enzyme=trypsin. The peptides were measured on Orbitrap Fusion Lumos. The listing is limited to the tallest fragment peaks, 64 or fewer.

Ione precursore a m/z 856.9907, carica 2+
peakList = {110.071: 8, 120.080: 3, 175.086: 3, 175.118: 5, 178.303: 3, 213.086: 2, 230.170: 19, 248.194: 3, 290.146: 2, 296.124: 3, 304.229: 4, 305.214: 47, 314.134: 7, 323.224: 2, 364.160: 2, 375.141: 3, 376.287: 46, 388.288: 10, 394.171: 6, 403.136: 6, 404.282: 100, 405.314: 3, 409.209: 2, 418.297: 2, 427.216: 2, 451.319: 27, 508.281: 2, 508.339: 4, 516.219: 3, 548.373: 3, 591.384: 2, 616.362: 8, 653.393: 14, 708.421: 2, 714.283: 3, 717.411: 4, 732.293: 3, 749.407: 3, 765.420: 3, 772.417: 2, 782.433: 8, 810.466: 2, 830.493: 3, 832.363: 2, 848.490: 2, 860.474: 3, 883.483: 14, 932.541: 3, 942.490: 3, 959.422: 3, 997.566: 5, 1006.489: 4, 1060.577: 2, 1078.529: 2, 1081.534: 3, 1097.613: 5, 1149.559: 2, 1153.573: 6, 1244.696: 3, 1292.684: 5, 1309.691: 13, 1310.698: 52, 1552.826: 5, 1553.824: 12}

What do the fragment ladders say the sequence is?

The precursor ion (m/z 856.9907, charge 2+) has a neutral mass of 1711.967 Da.

y series, read from the C-terminus, starting from water plus a proton (19.018):
y1 451.319: +432.301 = K(+304.21)
y? 653.393: +202.074 = a gap (could be A + M, or C + V, or D + S, in either order)
y? 782.433: +129.040 = E
y? 883.483: +101.050 = T
y? 1097.613: +214.130 = a gap (could be L/I + T, in either order)
y? 1309.691: +212.078 = a gap (could be D + P, in either order)
How far from the last y ion to MH+? 403.28 = V with the terminal +304.21

b series, N-terminal end first, starting from the mass of a proton (1.007):
b1 404.282: +403.275 = V with the terminal +304.21
b3 616.362: +212.080 = a gap (could be D + P, in either order)
b4 717.411: +101.049 = T
b5 830.493: +113.082 = L/I
b7 1060.577: +230.084 = a gap (could be E + T, in either order)
Step from the last b ion to MH+ less water: 634.39 = an unresolved gap

Together the steps give (+304.21)-V{212.080}TLTE{202.074}K(+304.21), with each open stretch written as its mass. L stands for leucine or isoleucine, which have the same mass.

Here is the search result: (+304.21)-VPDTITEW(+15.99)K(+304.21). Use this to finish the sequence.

Gap 212.080 -> PD (212.080)
Gap 202.074 -> W(+15.99) (202.074)
The peptide's calculated mass is 1711.964 Da.

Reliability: probable
Fragment matches: {"y1": 451.319, "y2": 653.393, "y3": 782.433, "y4": 883.483, "y6": 1097.613, "y8": 1309.691, "b1": 404.282, "b3": 616.362, "b4": 717.411, "b5": 830.493, "b7": 1060.577, "a1": 376.287, "int. PD": 213.086, "int. PDT-H2O": 296.124, "int. PDT": 314.134, "int. PDTI": 427.216, "whole tag": 305.214}